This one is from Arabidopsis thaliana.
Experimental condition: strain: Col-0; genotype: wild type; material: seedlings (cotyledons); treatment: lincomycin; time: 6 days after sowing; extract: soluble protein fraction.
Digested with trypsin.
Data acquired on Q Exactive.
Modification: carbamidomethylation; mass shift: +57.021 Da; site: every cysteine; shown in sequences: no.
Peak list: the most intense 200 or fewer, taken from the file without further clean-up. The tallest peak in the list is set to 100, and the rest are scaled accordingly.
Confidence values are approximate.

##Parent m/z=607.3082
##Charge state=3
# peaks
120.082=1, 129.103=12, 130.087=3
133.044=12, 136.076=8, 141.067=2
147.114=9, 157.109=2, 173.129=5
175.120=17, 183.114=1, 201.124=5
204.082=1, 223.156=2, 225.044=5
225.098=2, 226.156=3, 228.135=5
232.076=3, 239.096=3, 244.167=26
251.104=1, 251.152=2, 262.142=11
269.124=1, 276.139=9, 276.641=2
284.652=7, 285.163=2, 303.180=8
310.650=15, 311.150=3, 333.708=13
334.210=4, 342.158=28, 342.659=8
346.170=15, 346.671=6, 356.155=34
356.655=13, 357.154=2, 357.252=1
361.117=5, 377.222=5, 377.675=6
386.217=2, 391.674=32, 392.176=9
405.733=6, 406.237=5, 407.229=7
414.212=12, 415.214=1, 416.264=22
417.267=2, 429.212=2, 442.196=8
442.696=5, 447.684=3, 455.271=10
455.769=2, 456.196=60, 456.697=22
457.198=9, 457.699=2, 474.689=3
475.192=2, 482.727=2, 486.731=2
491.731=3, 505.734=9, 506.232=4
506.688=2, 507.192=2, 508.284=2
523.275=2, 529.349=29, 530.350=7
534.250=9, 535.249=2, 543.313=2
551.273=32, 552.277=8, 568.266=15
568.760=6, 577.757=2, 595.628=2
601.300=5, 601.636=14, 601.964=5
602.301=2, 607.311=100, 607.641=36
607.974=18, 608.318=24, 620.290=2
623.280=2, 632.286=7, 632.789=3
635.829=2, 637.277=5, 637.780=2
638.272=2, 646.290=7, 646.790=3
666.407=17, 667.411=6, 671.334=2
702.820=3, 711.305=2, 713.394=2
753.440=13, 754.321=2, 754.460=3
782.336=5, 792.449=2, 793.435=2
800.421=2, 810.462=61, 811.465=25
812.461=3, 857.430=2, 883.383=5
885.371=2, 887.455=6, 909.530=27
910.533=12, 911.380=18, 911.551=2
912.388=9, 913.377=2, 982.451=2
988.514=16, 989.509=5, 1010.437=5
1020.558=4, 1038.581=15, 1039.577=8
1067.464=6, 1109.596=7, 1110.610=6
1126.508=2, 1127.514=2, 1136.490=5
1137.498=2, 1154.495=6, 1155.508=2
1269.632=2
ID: RQEHCAEVGSHLIQR (secure)
PTMs: only the fixed ones
Monoisotopic mass: 1818.8907 Da
Mass error: +6.6 ppm
Bonds covered: 13 of 14
Order taken from the database: R1-Q2
Ions assigned:
133.04 imm(C(cam))
157.11 y1-H2O
175.12 y1
204.08 int(CA-CO)
223.16 int(HL-CO)
225.10 int(SH)
232.08 int(CA)
251.15 int(HL)
276.14 b4++
276.64 b4++ M+1
285.16 b2
303.18 y2
333.71 y5++
334.21 y5++ M+1
356.16 b5++
356.66 b5++ M+1
357.15 b5++ M+2
361.12 int(CAE)
377.22 y6++
386.22 a3
391.67 b6++
392.18 b6++ M+1
405.73 y7++
406.24 y7++ M+1
414.21 b3
415.21 b3 M+1
416.26 y3
417.27 y3 M+1
447.68 b7-NH3++
455.27 y8++
455.77 y8++ M+1
456.20 b7++
456.70 b7++ M+1
457.20 b7++ M+2
457.70 b7++ M+3
505.73 b8++
506.23 b8++ M+1
523.28 a4
529.35 y4
530.35 y4 M+1
534.25 b4-NH3
535.25 b4-NH3 M+1
551.27 b4
552.28 b4 M+1
568.76 b10-H2O++
577.76 b10++
601.30 parent-H2O+++
601.64 parent-NH3+++
607.31 parent+++
607.64 parent+++ M+1
607.97 parent+++ M+2
637.28 b11-H2O++
637.78 b11-H2O++ M+1
646.29 b11++
646.79 b11++ M+1
666.41 y5
667.41 y5 M+1
702.82 b12++
711.31 b5
753.44 y6
782.34 b6
792.45 y7-H2O
793.44 y7-NH3
810.46 y7
811.47 y7 M+1
812.46 y7 M+2
883.38 a7
909.53 y8
910.53 y8 M+1
911.38 b7
912.39 b7 M+1
982.45 a8
1010.44 b8
1020.56 y9-H2O
1038.58 y9
1039.58 y9 M+1
1067.46 b9
1109.60 y10
1126.51 a10
1127.51 a10 M+1
1136.49 b10-H2O
1137.50 b10-H2O M+1
1154.50 b10
1155.51 b10 M+1
1269.63 y11